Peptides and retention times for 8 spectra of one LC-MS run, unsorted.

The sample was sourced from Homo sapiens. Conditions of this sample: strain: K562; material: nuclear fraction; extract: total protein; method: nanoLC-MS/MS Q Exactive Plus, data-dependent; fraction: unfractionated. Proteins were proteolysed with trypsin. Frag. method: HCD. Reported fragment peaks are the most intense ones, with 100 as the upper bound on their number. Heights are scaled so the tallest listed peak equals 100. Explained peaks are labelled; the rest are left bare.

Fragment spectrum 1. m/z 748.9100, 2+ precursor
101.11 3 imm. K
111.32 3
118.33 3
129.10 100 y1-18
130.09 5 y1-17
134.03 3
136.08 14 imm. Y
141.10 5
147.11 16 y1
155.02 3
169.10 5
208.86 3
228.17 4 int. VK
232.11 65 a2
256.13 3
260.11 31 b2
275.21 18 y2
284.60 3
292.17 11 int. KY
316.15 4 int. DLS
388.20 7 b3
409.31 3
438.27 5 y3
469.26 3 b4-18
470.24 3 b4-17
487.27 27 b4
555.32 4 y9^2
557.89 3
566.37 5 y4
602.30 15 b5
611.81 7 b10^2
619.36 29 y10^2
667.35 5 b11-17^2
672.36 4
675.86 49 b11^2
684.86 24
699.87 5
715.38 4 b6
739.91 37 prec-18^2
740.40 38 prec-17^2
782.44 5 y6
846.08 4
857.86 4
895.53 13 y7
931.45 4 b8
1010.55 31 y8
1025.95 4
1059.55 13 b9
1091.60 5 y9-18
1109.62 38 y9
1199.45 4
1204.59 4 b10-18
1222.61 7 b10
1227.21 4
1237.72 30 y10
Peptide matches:
* C[Carbamidomethyl]VKVDLSEKYKK (prob. 0.99)
Recorded at 23.2 min

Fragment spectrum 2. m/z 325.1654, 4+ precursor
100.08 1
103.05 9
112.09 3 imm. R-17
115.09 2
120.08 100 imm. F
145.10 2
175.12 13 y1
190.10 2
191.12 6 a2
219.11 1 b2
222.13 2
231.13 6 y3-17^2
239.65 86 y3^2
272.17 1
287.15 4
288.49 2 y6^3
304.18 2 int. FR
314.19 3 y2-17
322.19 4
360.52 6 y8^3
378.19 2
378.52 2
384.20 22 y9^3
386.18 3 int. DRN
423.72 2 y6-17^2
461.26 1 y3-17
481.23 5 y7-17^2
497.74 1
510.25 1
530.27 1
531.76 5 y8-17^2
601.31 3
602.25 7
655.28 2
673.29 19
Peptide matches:
* FATDRNDFRR (prob. 0.95)
Recorded at 21.8 min

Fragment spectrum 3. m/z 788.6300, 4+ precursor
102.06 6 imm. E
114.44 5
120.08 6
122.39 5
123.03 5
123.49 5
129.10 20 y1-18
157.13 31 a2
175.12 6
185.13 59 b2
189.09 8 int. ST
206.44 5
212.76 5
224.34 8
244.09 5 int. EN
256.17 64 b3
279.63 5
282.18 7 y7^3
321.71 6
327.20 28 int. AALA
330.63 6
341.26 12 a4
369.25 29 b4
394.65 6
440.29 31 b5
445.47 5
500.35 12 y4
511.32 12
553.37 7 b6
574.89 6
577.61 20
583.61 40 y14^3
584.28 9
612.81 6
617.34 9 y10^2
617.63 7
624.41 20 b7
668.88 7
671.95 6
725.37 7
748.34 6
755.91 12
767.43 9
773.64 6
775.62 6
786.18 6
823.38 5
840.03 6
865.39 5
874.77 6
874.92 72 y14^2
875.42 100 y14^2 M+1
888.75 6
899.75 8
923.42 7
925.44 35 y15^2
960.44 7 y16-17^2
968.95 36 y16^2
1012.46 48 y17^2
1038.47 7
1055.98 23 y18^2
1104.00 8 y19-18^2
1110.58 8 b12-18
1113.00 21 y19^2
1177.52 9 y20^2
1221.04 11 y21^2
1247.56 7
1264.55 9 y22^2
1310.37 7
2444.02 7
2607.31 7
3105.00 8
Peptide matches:
* LAALALASSENSSSTPEEC[Carbamidomethyl]EEMSEKPKKK (prob. 0.90)
Recorded at 50.1 min

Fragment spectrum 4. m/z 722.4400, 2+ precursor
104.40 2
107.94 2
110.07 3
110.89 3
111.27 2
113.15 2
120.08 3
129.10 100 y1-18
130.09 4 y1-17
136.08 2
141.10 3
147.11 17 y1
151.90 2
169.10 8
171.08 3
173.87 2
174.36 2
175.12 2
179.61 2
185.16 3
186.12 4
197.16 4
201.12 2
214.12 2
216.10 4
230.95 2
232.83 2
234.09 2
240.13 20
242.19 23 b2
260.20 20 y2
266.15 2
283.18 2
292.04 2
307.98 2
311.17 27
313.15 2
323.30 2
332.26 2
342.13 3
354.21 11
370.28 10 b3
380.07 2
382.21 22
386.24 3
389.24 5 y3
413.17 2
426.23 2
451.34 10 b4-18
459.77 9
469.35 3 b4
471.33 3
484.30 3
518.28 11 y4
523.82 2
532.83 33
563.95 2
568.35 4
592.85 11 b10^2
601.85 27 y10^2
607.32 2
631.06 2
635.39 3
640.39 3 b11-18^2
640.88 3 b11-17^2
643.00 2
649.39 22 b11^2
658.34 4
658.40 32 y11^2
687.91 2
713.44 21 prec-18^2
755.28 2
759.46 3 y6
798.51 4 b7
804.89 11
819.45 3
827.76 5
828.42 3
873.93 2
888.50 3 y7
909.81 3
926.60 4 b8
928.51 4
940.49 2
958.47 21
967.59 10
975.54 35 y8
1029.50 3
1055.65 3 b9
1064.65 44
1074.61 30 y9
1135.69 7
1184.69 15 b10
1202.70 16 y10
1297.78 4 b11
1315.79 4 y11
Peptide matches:
* KLKVSELKEELK (prob. 0.99)
Recorded at 32.0 min

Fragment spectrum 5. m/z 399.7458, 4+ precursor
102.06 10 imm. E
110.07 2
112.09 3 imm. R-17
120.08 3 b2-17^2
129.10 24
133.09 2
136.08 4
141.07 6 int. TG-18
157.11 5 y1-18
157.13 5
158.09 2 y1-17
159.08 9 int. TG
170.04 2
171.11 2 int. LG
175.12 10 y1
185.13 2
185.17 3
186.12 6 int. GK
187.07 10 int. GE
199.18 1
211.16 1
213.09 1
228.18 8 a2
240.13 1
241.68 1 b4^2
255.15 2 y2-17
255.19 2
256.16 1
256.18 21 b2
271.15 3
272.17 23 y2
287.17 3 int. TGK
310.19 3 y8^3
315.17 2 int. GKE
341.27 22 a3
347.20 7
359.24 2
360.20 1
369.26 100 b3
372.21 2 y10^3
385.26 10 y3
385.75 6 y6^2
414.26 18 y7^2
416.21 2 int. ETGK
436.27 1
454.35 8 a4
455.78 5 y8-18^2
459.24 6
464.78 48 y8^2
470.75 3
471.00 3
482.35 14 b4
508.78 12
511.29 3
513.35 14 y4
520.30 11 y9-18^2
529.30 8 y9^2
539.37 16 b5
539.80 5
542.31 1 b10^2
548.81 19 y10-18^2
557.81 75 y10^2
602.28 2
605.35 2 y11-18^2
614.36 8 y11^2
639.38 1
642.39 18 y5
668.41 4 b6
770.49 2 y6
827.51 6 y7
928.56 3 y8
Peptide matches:
* RVLLGETGKEKLPR (prob. 0.99)
Recorded at 27.7 min

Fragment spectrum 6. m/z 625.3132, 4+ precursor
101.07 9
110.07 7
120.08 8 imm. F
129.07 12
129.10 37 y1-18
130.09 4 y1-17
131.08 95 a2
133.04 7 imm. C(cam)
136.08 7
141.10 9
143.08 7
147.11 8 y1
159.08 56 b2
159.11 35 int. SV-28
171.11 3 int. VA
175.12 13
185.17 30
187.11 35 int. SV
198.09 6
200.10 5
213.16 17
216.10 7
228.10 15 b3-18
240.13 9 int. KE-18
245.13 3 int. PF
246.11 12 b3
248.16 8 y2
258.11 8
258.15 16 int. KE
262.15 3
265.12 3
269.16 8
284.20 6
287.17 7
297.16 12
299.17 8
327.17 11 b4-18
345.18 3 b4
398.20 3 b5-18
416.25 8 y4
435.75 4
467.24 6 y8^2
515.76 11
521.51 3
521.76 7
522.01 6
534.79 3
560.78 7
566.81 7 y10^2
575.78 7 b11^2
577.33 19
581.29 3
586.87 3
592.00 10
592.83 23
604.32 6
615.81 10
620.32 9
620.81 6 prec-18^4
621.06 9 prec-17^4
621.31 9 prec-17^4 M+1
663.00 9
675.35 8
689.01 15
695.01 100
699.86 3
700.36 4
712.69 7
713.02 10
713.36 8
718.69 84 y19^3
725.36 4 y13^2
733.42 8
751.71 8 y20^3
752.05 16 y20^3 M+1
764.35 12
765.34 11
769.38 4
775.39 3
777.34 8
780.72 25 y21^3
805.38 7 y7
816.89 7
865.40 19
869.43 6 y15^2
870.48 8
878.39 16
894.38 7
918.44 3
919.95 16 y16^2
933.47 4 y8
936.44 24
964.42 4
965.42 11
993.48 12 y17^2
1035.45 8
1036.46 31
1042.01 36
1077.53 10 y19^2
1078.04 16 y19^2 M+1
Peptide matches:
* SASVAPFTC[Carbamidomethyl]KTSEAKKEEMPATK (prob. 0.99)
Recorded at 29.3 min

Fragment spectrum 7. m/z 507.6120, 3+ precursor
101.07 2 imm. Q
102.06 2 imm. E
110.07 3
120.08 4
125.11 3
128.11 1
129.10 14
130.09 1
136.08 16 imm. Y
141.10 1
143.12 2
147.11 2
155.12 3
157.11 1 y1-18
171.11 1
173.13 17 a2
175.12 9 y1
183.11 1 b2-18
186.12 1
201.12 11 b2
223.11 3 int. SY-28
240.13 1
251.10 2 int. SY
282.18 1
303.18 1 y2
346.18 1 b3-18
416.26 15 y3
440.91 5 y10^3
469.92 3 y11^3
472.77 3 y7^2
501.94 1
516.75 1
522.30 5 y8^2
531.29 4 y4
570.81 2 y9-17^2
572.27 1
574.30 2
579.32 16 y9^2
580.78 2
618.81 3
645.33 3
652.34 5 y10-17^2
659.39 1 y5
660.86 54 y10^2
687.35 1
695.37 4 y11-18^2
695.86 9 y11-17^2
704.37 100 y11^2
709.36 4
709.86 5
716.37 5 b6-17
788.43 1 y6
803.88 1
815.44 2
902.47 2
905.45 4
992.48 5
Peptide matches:
* LSYNVREKDIQR (prob. 0.99)
Recorded at 26.4 min

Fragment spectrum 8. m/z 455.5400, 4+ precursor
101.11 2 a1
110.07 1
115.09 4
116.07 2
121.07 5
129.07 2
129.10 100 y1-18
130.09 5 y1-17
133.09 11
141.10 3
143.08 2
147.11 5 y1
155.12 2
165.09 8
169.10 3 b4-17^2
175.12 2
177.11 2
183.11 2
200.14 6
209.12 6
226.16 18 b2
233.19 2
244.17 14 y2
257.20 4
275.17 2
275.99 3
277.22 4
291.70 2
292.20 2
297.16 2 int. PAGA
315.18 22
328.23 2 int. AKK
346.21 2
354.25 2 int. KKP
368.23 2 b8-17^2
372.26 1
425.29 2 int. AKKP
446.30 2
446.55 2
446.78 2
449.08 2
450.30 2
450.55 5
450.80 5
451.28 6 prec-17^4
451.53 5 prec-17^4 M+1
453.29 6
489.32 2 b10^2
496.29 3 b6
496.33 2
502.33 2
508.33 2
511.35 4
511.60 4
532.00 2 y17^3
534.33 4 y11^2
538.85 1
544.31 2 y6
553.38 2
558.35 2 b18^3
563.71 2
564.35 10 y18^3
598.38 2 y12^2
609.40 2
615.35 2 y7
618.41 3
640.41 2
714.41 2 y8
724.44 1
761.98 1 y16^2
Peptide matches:
* KPAGAAKKPKKVAGAATPK (prob. 0.90)
Recorded at 17.3 min